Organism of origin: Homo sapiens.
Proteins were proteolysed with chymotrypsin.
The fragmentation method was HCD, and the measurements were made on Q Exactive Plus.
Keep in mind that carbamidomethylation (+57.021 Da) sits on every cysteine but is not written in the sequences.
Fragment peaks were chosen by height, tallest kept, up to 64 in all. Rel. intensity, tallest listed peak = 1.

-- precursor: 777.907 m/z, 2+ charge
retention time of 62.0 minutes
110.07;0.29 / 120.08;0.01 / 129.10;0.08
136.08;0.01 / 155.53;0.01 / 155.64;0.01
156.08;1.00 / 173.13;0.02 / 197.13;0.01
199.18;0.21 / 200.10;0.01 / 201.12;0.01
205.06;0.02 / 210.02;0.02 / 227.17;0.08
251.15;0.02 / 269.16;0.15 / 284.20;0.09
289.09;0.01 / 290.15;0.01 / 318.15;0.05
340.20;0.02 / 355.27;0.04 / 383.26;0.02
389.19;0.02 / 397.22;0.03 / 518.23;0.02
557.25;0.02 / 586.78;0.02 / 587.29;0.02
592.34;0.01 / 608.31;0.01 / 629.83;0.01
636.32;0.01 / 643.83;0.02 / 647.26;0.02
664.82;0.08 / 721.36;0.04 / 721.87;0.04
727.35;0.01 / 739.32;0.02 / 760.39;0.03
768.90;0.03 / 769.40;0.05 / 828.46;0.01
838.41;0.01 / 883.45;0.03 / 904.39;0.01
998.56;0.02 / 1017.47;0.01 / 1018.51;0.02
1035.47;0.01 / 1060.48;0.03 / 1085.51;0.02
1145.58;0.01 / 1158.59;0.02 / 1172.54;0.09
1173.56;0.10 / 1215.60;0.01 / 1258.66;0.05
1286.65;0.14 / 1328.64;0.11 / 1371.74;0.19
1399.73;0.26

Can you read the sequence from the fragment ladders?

The neutral mass calculated from the precursor m/z 777.907 and charge 2+ is 1553.799 Da.

The y series is read from the C-terminus and starts from water plus a proton (19.018):
y1 156.08: +137.06 = H
y2 269.16: +113.08 = L/I
y3 340.20: +71.04 = A
y4 397.22: +57.02 = G
y5 557.25: +160.03 = C(+57.02)
y7 727.35: +170.10 = a mass that would fit A + V, or G + L/I
y8 883.45: +156.10 = R
y10 1085.51: +202.06 = a mass that would fit A + M, or D + S
y11 1172.54: +87.03 = S
y(n) 1328.64: +156.10 = a mass that would fit R, or G + V
What remains between the final y ion and the whole peptide (MH+)? 226.17 = perhaps L/I + L/I

Series: b; read from: N-terminus; start: a proton (1.007):
b2 227.17: +226.16 = perhaps L/I + L/I
b3 284.20: +57.03 = G
b4 383.26: +99.06 = V
b(n) 828.46: +445.20 = an unresolved gap
b(n) 998.56: +170.10 = a mass that would fit A + V, or G + L/I
b(n) 1158.59: +160.03 = C(+57.02)
b(n) 1215.60: +57.01 = G
b(n) 1286.65: +71.05 = A
b(n) 1399.73: +113.08 = L/I
Mass difference, last b ion to MH+ minus H2O: 137.07 = H

What the steps support is <226.16>GVS<202.06>R<170.10>CGALH; they leave the rest open. L = Leu or Ile.

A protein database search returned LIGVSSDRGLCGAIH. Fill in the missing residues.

226.16 Da is LI, whose residues add up to 226.168.
202.06 Da is SD, whose residues add up to 202.059.
170.10 Da is GL, whose residues add up to 170.106.
Its calculated mass is 1553.798 Da, and the precursor gives 1553.799.

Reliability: very strong
Labelled peaks: 110.07 -> immonium H | 156.08 -> y1 | 199.18 -> a2 | 227.17 -> b2 | 251.15 -> y2-H2O | 269.16 -> y2 | 284.20 -> b3 | 289.09 -> internal CGA | 340.20 -> y3 | 355.27 -> a4 | 383.26 -> b4 | 397.22 -> y4 | 557.25 -> y5 | 586.78 -> y11++ | 608.31 -> b12++ | 636.32 -> y12++ | 643.83 -> b13++ | 664.82 -> y13++ | 721.36 -> y14++ | 721.87 -> y14++ iso1 | 727.35 -> y7 | 768.90 -> precursor-H2O++ | 769.40 -> precursor-H2O++ iso1 | 828.46 -> b8 | 883.45 -> y8 | 998.56 -> b10 | 1085.51 -> y10 | 1158.59 -> b11 | 1172.54 -> y11 | 1173.56 -> y11 iso1 | 1215.60 -> b12 | 1258.66 -> a13 | 1286.65 -> b13 | 1328.64 -> y13 | 1371.74 -> a14 | 1399.73 -> b14